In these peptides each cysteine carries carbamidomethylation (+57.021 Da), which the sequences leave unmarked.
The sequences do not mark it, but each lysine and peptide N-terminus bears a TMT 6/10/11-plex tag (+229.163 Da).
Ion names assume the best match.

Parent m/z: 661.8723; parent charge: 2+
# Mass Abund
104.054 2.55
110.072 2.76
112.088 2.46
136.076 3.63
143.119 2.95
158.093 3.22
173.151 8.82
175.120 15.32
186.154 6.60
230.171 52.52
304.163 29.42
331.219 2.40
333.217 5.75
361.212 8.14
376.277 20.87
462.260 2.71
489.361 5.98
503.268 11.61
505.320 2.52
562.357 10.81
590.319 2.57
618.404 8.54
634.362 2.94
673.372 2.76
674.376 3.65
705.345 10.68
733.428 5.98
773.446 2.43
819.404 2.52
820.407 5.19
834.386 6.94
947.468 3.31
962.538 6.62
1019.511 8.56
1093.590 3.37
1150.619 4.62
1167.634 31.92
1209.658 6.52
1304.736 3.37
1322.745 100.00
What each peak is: imm M at 104.05, cleaved tag at 230.17, a1 at 333.22, b1 at 361.21, y1 at 376.28, b2 at 462.26, y2 at 489.36, b3 at 590.32, y3 at 618.40, b4 at 705.35, y4 at 733.43, b5 at 834.39, b6 at 947.47, y6 at 962.54, p at 1322.75
Match: MTQDELK (0.99)
PTMs: only the fixed ones | Chemical formula: C51[13C]8H101N11[15N]2O18S | Calculated monoisotopic mass: 1321.7317 Da | Error: -1.3 ppm | Matched intensity: 57% | Backbone bonds with an ion: 6 of 6 | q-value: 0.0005 | From protein: Ribose-5-phosphate isomerase A (rpiA, Q0K980) | Protein positions: 1-7 | Species: Cupriavidus necator | Observed mass: 1321.730 Da | Residues the ladder does not order: none

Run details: Species: Cupriavidus necator H16. Sample conditions: strain: H16; material: cells. Cleaved with trypsin. MS/MS acquired on Q Exactive. Note that fragments of known charge are reported as if singly charged.